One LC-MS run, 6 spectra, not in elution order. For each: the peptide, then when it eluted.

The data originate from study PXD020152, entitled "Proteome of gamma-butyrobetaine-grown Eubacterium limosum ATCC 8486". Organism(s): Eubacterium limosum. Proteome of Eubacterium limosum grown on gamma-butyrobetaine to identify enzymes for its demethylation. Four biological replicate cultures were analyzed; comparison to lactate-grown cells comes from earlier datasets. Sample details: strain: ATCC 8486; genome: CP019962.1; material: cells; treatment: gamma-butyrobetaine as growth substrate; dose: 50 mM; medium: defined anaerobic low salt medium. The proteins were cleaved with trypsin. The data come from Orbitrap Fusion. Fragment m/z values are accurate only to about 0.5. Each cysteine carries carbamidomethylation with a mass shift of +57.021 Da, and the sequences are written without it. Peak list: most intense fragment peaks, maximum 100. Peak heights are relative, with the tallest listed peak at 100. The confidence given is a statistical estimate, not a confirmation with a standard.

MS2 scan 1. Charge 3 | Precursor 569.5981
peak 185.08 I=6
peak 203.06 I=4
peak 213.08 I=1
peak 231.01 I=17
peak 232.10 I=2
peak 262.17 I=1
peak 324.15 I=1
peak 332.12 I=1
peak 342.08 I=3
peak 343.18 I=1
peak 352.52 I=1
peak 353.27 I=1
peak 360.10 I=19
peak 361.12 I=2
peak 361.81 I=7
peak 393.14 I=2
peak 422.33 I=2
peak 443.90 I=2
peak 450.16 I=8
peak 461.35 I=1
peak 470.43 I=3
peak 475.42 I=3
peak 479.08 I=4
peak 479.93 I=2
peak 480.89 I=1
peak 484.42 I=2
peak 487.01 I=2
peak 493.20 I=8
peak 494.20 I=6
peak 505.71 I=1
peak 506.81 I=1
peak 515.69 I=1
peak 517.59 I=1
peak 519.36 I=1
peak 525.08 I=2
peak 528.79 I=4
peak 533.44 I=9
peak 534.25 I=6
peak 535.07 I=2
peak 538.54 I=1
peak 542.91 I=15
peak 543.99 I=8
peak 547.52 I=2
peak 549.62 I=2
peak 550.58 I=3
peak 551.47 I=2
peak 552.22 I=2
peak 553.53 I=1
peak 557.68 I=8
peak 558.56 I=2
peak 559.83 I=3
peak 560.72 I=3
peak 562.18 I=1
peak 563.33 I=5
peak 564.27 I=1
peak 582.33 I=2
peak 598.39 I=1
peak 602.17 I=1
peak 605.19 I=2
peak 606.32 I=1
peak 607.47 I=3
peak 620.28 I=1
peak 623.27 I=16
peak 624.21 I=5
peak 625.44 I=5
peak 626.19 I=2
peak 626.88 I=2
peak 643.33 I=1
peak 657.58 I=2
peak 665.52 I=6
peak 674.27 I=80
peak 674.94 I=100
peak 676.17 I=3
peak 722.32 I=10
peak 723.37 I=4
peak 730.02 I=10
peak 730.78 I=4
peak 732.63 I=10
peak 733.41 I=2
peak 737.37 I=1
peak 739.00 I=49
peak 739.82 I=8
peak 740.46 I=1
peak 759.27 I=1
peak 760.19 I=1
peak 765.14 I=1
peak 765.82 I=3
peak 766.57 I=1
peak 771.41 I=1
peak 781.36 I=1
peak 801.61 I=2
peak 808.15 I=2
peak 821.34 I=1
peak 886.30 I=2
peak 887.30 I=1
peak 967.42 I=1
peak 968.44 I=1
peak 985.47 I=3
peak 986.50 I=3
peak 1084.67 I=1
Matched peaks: y12++ at 674.27; y13++ at 739.00; b3 at 360.10; b2 at 231.01; y5 at 623.27; b10++ at 542.91; y13-H2O++ at 730.02; y6 at 722.32; y5 isotope at 624.21; a2 at 203.06; b11++ at 607.47; b9 at 985.47; y8++ at 475.42; b3-H2O at 342.08; b3 isotope at 361.12
Plausible peptides:
1) DDEPSVDKVVETMDK	very strong
Eluted at 29.3 min

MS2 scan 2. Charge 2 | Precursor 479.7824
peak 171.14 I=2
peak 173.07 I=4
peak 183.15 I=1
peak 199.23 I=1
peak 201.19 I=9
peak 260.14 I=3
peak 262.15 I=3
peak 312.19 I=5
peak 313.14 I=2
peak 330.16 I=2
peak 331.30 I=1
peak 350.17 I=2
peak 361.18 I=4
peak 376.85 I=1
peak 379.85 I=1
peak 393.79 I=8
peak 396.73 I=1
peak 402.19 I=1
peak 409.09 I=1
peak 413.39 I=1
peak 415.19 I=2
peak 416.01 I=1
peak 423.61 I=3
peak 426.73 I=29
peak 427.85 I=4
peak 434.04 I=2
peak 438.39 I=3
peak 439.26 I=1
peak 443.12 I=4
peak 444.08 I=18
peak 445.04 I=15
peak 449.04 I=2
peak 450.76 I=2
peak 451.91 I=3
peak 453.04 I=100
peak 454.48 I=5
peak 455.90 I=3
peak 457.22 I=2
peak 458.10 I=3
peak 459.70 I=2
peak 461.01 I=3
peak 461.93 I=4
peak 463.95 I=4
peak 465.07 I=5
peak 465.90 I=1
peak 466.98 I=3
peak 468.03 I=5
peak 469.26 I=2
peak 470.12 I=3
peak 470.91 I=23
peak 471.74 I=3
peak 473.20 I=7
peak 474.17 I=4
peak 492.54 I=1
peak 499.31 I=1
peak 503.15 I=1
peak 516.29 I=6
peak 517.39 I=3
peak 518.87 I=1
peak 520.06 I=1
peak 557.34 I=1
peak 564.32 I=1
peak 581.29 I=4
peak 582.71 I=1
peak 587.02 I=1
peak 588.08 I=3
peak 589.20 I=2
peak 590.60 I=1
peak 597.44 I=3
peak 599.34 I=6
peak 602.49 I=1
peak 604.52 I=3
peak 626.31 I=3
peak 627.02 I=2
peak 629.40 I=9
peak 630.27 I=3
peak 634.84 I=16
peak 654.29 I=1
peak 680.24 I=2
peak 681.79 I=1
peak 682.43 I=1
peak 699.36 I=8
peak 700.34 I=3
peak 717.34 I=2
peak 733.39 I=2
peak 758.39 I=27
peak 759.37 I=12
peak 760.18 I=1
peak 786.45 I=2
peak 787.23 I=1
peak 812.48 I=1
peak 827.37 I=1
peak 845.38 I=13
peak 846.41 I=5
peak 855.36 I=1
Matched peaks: y7 at 758.39; precursor-H2O++ at 470.91; y8 at 845.38; y7 isotope at 759.37; b2 at 201.19; y6 at 629.40; b7 at 699.36; y5 at 516.29; y8 isotope at 846.41; b3-H2O at 312.19; a2 at 173.07; y2 at 260.14; b7 isotope at 700.34; y6 isotope at 630.27; b3 at 330.16
Plausible peptides:
1) ISEINAAIK	very strong
Eluted at 24.9 min

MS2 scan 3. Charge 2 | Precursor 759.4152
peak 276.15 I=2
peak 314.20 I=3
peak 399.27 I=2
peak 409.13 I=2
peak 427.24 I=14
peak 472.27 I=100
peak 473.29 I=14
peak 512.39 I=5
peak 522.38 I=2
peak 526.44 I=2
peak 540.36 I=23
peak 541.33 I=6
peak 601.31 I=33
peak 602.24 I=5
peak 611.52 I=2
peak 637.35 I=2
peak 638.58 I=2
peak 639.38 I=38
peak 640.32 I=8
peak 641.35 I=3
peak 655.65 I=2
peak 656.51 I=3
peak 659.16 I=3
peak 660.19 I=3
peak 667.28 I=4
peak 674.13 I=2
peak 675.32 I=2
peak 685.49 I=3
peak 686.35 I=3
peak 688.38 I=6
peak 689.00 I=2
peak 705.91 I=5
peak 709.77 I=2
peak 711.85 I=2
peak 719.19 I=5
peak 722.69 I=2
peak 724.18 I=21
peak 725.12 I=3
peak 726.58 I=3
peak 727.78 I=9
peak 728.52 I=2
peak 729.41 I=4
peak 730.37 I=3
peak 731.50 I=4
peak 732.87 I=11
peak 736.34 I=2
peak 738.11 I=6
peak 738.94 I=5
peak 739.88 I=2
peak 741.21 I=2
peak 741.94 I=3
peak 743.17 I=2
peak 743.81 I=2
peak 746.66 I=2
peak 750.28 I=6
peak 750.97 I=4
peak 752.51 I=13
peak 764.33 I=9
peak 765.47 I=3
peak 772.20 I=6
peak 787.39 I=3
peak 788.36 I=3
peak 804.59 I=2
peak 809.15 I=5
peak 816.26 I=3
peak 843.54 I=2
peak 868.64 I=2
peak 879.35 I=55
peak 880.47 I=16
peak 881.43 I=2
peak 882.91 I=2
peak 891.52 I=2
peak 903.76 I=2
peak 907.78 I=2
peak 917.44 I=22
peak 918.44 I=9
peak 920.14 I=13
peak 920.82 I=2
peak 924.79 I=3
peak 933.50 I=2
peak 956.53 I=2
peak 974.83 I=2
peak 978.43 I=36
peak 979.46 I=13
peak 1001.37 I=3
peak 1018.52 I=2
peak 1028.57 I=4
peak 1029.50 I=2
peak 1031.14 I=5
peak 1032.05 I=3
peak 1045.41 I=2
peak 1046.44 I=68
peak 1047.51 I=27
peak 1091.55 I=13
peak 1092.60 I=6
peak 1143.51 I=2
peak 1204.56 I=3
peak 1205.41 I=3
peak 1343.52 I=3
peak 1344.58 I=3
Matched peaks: y4 at 472.27; b9 at 1046.44; y7 at 879.35; b6 at 639.38; y8 at 978.43; y5 at 601.31; b9 isotope at 1047.51; b5 at 540.36; b8 at 917.44; y12++ at 724.18; y7 isotope at 880.47; b4 at 427.24; y4 isotope at 473.29; y9 at 1091.55; y8 isotope at 979.46; b8 isotope at 918.44; y6 at 764.33; b6 isotope at 640.32; y9 isotope at 1092.60; b5 isotope at 541.33; y5 isotope at 602.24; a5 at 512.39; b9-H2O at 1028.57; y10 at 1204.56; y6 isotope at 765.47; b3 at 314.20; b7-H2O at 736.34; b9-H2O isotope at 1029.50; a9 at 1018.52; a4 at 399.27; b10 at 1143.51
Plausible peptides:
1) AIEILVDYEPSLR	very strong
Eluted at 34.5 min

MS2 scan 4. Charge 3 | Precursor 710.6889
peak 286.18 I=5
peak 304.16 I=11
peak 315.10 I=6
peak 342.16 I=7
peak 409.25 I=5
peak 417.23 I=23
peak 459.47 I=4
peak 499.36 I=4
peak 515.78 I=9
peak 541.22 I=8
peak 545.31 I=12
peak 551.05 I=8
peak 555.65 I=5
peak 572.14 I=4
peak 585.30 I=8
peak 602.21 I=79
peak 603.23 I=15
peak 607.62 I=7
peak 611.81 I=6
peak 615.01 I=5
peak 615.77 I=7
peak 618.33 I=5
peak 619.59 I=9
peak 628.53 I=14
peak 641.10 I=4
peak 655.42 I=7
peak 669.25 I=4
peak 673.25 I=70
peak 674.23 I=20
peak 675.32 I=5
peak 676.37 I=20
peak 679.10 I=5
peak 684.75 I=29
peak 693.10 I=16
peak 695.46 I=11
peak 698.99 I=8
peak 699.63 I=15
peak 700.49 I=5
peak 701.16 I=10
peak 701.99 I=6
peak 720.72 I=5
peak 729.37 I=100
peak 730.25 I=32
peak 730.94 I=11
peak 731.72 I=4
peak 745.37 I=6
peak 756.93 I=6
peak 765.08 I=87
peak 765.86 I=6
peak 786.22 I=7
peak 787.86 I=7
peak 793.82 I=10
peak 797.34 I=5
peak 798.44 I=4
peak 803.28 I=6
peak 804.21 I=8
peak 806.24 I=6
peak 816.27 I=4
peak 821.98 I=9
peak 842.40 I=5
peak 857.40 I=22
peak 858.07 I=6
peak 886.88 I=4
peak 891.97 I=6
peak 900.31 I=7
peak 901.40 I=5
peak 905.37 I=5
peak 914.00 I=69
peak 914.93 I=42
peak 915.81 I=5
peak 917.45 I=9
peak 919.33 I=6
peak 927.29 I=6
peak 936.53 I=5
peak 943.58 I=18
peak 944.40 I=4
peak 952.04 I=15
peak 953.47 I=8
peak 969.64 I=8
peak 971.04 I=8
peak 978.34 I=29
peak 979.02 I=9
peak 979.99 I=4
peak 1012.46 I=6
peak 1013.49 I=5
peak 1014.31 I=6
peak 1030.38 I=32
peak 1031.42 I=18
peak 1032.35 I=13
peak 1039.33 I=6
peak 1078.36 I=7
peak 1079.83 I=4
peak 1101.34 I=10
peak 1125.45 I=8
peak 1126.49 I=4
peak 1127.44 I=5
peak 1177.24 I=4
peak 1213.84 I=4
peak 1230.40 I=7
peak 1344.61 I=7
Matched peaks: b13++ at 729.37; b14++ at 765.08; y5 at 602.21; y6 at 673.25; b17++ at 914.00; b9 at 1030.38; b18++ at 978.34; y3 at 417.23; b16++ at 857.40; y6 isotope at 674.23; b6 at 676.37; b9 isotope at 1031.42; y5 isotope at 603.23; y17++ at 952.04; y4 at 545.31; y2 at 304.16; b10 at 1101.34; b15++ at 793.82; b8 at 917.45; b7 at 804.21; y5-NH3 at 585.30; b11 at 1230.40; b12 at 1344.61; a3 at 315.10; y2-H2O at 286.18
Plausible peptides:
1) NIDM[+15.9949]DAQLIAENIAGQLER	very strong
Eluted at 40.4 min

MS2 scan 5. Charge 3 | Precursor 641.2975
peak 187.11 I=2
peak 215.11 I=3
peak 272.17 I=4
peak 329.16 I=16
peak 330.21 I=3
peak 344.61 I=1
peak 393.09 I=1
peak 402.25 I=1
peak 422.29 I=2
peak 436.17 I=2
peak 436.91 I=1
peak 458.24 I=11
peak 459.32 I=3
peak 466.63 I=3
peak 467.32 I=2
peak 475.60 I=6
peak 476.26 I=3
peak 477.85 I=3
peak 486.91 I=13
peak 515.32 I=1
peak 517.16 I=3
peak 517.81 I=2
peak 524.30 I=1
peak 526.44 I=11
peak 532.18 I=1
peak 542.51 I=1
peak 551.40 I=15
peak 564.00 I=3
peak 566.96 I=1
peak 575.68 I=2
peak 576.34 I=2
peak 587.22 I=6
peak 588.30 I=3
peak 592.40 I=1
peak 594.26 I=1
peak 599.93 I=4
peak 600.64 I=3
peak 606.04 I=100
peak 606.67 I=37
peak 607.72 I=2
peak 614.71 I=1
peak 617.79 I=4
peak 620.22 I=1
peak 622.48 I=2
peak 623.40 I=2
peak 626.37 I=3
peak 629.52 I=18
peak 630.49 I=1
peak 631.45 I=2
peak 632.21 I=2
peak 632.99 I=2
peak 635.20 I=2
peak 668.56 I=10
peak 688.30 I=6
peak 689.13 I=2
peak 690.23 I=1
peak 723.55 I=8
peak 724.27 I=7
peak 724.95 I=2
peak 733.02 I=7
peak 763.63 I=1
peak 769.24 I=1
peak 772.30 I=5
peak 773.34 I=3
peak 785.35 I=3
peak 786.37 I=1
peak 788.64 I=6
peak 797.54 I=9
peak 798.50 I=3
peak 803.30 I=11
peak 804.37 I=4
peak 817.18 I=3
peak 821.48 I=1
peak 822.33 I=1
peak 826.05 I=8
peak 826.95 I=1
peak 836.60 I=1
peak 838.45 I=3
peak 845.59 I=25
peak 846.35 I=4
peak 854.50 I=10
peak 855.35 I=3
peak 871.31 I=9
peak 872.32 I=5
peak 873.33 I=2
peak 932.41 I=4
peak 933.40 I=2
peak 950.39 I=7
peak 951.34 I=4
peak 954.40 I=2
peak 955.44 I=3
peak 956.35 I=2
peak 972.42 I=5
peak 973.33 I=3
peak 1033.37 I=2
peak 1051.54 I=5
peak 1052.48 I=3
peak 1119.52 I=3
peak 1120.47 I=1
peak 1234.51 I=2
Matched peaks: y15-H2O++ at 845.59; y3 or b3 at 329.16; b10-H2O++ at 551.40; b9++ at 486.91; y9++ at 526.44; y7 at 803.30; y4 or b4 at 458.24; y15++ at 854.50; b12++ at 668.56; y14++ or b14++ at 797.54; b8 at 871.31; y8 at 950.39; y6 at 688.30; y8++ at 475.60; y5 at 587.22; b9 at 972.42; b7 at 772.30; y9 at 1051.54; b8 isotope at 872.32; y8-H2O at 932.41; y8 isotope at 951.34; y2 at 272.17; b11++ at 617.79; y7 isotope at 804.37; b9 isotope at 973.33; y7-H2O at 785.35; b7 isotope at 773.34; b9-NH3 at 955.44; b2 at 215.11; b10 at 1119.52; y5 isotope at 588.30; y9 isotope at 1052.48; b9-H2O at 954.40; b8++ at 436.17; y6 isotope at 689.13; y8-H2O isotope at 933.40; b9-NH3 isotope at 956.35; b10 isotope at 1120.47; y7-H2O isotope at 786.37
Plausible peptides:
1) TLNEGQEVTFDTEEGPR	very strong
Eluted at 27.4 min

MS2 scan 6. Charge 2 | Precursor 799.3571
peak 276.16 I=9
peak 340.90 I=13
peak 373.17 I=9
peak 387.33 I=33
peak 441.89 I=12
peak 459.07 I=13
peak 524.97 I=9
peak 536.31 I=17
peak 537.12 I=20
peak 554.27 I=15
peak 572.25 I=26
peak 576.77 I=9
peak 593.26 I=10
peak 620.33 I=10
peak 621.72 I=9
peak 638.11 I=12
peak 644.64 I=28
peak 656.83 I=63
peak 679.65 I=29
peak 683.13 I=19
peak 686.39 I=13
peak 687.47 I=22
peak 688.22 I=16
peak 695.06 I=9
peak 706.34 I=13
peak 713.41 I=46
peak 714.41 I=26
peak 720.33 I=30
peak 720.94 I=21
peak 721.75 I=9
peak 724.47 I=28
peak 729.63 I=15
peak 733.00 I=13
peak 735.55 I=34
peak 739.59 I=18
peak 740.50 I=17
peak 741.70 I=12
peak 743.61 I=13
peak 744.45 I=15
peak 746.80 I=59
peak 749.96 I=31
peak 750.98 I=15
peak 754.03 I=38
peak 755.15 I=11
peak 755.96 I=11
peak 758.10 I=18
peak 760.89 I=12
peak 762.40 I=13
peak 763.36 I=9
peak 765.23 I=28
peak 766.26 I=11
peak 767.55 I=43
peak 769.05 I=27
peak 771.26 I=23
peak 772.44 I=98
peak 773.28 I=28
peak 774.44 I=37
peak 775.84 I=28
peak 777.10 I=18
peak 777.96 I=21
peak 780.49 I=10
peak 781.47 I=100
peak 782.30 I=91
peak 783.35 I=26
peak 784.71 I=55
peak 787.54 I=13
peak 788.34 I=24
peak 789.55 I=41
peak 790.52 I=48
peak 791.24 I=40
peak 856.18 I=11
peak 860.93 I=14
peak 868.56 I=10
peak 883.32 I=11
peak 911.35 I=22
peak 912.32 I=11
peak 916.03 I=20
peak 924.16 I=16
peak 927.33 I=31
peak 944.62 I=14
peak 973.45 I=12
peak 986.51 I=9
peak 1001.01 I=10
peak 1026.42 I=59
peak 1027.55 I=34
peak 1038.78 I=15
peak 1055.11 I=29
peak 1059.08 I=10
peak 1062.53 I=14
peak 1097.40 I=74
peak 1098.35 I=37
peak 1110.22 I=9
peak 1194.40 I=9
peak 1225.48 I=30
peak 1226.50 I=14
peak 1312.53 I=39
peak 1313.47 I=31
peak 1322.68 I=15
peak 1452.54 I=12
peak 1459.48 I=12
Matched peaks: y9 at 1097.40; y11++ at 656.83; y8 at 1026.42; precursor-H2O++ at 790.52; y12++ at 713.41; y11 at 1312.53; y9 isotope at 1098.35; y8 isotope at 1027.55; y11 isotope at 1313.47; y10 at 1225.48; b6 at 572.25; y7 at 911.35; y5 at 683.13; y4 at 536.31; b6-H2O at 554.27; b12 at 1322.68; y10 isotope at 1226.50; b10 at 1062.53; y7 isotope at 912.32; y2 at 276.16; b4 at 373.17
Plausible peptides:
1) DGISQADIDFMEEK	very strong
Eluted at 32.1 min